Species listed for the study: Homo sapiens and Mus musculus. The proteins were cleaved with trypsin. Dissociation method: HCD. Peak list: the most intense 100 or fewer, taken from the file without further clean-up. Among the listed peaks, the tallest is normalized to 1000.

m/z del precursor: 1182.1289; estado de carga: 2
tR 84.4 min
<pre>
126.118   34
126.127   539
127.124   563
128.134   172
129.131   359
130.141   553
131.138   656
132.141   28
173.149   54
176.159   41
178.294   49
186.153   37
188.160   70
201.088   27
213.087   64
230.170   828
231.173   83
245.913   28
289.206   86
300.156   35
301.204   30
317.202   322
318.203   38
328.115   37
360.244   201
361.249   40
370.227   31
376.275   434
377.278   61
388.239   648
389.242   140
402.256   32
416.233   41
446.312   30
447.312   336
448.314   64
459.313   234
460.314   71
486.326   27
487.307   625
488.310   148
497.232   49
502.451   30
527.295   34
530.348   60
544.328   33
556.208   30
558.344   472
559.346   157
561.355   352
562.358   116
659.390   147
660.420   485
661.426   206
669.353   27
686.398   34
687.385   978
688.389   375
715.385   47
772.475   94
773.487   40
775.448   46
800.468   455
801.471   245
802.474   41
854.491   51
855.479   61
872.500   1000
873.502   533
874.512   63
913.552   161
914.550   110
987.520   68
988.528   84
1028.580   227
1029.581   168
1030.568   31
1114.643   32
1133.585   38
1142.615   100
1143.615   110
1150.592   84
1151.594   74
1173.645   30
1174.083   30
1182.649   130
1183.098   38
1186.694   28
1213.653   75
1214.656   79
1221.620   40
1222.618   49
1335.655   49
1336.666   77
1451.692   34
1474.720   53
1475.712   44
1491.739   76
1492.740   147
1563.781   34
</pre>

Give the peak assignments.
ion	m/z
y1 +K[TMT6plex]	376.275
y2 +A	447.312
y3 +N	561.355
y4 +V	660.420
y5 +D	775.448
y6 +P	872.500
y7 +D	987.520
y8 +Y	1150.592
y9 +A	1221.620
y10 +N	1335.655
y12 +ID	1563.781
b1 +[TMT6plex]-S	317.202
b2 +A	388.239
b3 +V	487.307
b4 +A	558.344
b5 +E	687.385
b6 +L	800.468
b7 +I	913.552
b8 +D	1028.580
b9 +N	1142.615
b10 +A	1213.653
b12 +YD	1491.739
y3-NH3	544.328
y6-H2O	854.491
y6-NH3	855.479
b2-H2O	370.227
b12-NH3	1474.720
a1	289.206
a2	360.244
a3	459.313
a4	530.348
a5	659.390
a6	772.475
int(AE)	201.088
int(DP)	213.087
int(VAE)	300.156
int(DPD)	328.115
int(PDVNA)	497.232
intact tag	230.170
reporter	126.118
reporter	126.127
reporter	127.124
reporter	128.134
reporter	129.131
reporter	130.141
reporter	131.138
reporter M+1	132.141
intact tag M+1	231.173
b1 M+1	318.203
a2 M+1	361.249
y1 M+1	377.278
b2 M+1	389.242
y2 M+1	448.314
a3 M+1	460.314
b3 M+1	488.310
b4 M+1	559.346
y3 M+1	562.358
y4 M+1	661.426
b5 M+1	688.389
b6 M+1	801.471
b6 M+2	802.474
y6 M+1	873.502
y6 M+2	874.512
b7 M+1	914.550
y7 M+1	988.528
b8 M+1	1029.581
b9 M+1	1143.615
y8 M+1	1151.594
b10 M+1	1214.656
y9 M+1	1222.618
y10 M+1	1336.666
b12-NH3 M+1	1475.712

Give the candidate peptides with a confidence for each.
[TMT6plex]-SAVAELIDNAYDPDVNAK[TMT6plex] (very high, 99%)

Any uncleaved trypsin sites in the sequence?
Zero missed sites.

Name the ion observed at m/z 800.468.
The ion at m/z 800.468 is b6, corresponding to the first 6 residues (SAVAEL), charge 1+.

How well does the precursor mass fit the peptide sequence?
theoretical_mz=1182.1284; error=+0.4 ppm.